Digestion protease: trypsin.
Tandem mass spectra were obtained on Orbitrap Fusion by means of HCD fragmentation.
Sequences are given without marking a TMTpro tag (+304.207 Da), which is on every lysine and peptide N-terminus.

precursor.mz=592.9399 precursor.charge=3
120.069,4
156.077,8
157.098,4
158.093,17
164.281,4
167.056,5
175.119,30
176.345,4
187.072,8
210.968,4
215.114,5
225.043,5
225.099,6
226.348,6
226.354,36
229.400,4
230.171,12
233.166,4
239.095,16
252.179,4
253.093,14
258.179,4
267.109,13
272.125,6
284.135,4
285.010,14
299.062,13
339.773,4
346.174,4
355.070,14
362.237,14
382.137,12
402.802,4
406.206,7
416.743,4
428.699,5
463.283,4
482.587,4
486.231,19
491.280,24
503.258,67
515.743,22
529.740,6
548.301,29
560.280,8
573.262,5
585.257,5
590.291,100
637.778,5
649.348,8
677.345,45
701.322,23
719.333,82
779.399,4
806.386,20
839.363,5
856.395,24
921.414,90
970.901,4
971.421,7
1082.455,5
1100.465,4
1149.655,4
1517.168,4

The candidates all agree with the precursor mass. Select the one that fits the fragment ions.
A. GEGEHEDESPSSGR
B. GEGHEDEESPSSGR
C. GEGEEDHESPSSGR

It is C, GEGEEDHESPSSGR.

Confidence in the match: 0.99
Peak identities:
158.093,y1-NH3
175.119,y1
187.072,internal EG
215.114,y2-NH3
225.099,internal DH-CO
253.093,internal DH
267.109,internal HE
272.125,internal SPS
362.237,b1
382.137,internal EDH
406.206,y4
428.699,y8^2
463.283,a2
486.231,y5-NH3
491.280,b2
503.258,y5
529.740,b7^2
548.301,b3
573.262,y6-NH3
585.257,b8-H2O^2
590.291,y6
637.778,b9^2
649.348,a4
677.345,b4
701.322,y7-H2O
719.333,y7
806.386,b5
839.363,y8-NH3
856.395,y8
921.414,b6
971.421,y9
1082.455,y10-H2O
1100.465,y10